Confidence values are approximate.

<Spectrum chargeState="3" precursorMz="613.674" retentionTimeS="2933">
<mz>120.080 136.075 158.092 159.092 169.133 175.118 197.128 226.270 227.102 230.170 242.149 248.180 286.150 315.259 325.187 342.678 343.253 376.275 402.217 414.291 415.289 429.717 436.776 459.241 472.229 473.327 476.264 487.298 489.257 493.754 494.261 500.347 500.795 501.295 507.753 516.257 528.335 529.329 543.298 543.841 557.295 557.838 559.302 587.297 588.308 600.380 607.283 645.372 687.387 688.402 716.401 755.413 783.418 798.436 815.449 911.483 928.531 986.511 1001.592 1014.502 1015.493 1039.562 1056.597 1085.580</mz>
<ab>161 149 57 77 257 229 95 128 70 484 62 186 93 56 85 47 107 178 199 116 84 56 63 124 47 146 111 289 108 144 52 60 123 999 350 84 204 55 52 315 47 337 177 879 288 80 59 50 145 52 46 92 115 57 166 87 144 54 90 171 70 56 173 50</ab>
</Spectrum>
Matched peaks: 175.118 = y1+; 489.257 = y3+; 687.387 = y5+; 815.449 = y6+; 928.531 = y7+; 1056.597 = y8+; 402.217 = b2+; 459.241 = b3+; 587.297 = b4+; 783.418 = b6+; 911.483 = b7+; 158.092 = y1-NH3+; 286.150 = y2-NH3+; 472.229 = y3-NH3+; 798.436 = y6-NH3+; 1039.562 = y8-NH3+; 559.302 = a4+; 325.187 = int. QPV; 159.092 = Imm-W; 230.170 = tag ion
Rank 1: [+229.1629]-GN[+0.9840]GQPVQLQVVWQR
Probability: 98%
Runners-up: none close
Modified residues: a TMT 6/10/11-plex tag on the N-terminus and deamidation on N2; Calculated monoisotopic mass: 1838.0002 Da; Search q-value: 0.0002; Protein: Exosome complex component 10 (EXOSC10, Q01780); Residues: 459-472; Species: Homo sapiens

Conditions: In terms of species, the sample is from Homo sapiens. The sample: strain: SaOS-2; material: osteosarcoma cells; tmt mix: MST4 overexpression and empty vector control, three replicates each. Protease for the digest: trypsin. The peptide ions were fragmented by HCD; the mass spectrometer was Orbitrap Fusion.